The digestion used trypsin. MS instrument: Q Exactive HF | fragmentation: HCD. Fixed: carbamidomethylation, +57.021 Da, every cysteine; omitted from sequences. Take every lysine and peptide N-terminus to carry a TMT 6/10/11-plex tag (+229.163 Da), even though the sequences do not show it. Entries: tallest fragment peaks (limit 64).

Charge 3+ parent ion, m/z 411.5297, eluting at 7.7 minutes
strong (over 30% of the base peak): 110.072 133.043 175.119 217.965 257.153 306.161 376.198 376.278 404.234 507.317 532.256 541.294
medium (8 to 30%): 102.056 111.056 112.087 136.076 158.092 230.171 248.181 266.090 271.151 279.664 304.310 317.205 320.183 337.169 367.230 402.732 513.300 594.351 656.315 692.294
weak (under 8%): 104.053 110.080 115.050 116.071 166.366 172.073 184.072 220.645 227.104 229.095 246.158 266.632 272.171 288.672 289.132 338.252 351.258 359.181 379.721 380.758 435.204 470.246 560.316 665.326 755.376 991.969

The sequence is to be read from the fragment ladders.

Precursor m/z = 411.5297, charge = 3+, neutral mass = 1231.567 Da.

y ladder, starting at 19.018 for water plus a proton, read from the C-terminus:
y1 175.119: +156.101 = R
y2 306.161: +131.042 = M
y3 435.204: +129.043 = E
y4 532.256: +97.052 = P
y5 692.294: +160.038 = C(+57.02)
Delta mass, final y ion to intact peptide (MH+): 540.28 = an unresolved gap

For the b series, read from the N-terminus and start from a proton (1.007):
b1 317.205: +316.198 = S with the terminal +229.16
b2 404.234: +87.029 = S
b3 541.294: +137.060 = H

Match = SSHCPEMR, mass (calc.) = 1231.564 Da.

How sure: confident
Fragment ions:
mz,ion
175.119,y1
306.161,y2
435.204,y3
532.256,y4
266.632,y4++
692.294,y5
317.205,b1
404.234,b2
541.294,b3
271.151,b3++
158.092,y1-NH3
289.132,y2-NH3
513.300,a3
227.104,internal-PE
102.056,imm. E
104.053,imm. M
110.072,imm. H
112.087,imm. R-NH3
133.043,imm. C(cam)
230.171,tag ion